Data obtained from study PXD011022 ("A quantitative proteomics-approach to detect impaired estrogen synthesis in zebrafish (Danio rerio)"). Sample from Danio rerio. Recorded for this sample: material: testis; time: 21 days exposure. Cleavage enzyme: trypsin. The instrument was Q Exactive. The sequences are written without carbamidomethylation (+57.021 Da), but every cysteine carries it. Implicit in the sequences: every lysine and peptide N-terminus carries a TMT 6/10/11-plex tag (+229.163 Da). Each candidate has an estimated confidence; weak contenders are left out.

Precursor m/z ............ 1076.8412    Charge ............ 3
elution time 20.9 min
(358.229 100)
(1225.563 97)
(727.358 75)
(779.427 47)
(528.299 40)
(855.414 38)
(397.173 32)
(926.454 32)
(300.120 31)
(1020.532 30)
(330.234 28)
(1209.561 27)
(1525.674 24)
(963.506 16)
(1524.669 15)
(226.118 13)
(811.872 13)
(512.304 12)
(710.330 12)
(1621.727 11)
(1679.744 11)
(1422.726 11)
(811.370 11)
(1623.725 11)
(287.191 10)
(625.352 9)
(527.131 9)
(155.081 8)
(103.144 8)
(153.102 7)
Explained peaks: 727.358 = y7 | 855.414 = y9 +GA | 926.454 = y10 +A | 1225.563 = y13 +P(ox)GE | 1524.669 = y16 +P(ox)GE | 1621.727 = y17 +P | 811.370 = y17 2+ | 287.191 = b1 +G | 358.229 = b2 +A | 528.299 = b4 +P(ox)G | 625.352 = b5 +P | 779.427 = b7 +PG | 963.506 = b9 +PS | 1020.532 = b10 +G | 710.330 = y7-NH3 | 330.234 = a2 | 155.081 = int(GP) | 226.118 = int(PQ) | 300.120 = int(P(ox)GE) | 397.173 = int(PP(ox)GE) | 811.872 = y17 2+ M+1 | 1525.674 = y16 M+1
Best match: GAP(ox)GPPGPSGPQGFTGPP(ox)GEP(ox)GEAGAP(ox)GPMGPR (0.30)
Observed mass: 3227.502 Da